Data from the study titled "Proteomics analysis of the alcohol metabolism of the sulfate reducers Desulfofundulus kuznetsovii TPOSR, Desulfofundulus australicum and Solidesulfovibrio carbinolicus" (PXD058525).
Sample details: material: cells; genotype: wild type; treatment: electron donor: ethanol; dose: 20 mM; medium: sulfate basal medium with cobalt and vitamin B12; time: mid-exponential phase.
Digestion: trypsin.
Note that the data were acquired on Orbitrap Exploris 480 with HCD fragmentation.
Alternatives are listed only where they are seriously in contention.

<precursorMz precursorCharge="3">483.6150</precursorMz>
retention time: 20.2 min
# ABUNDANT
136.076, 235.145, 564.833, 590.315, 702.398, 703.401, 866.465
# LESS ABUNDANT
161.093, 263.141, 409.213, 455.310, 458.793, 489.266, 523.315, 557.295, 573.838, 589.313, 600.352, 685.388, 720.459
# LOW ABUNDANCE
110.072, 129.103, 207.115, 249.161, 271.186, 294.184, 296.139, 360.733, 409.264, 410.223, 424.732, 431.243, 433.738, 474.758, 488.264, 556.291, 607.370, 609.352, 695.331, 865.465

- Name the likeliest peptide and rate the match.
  {"TRIHVLPVETAAAA": 0.99}

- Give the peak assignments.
    564.83 b10-H2O^2
  720.46 b6
  523.32 b9^2
  600.35 b11-H2O^2
  573.84 b10^2
  161.09 y2
  458.79 b8^2
  607.37 b5
  360.73 b6^2
  409.26 b7^2
  110.07 imm(H)
  609.35 b11^2

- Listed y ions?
  y2.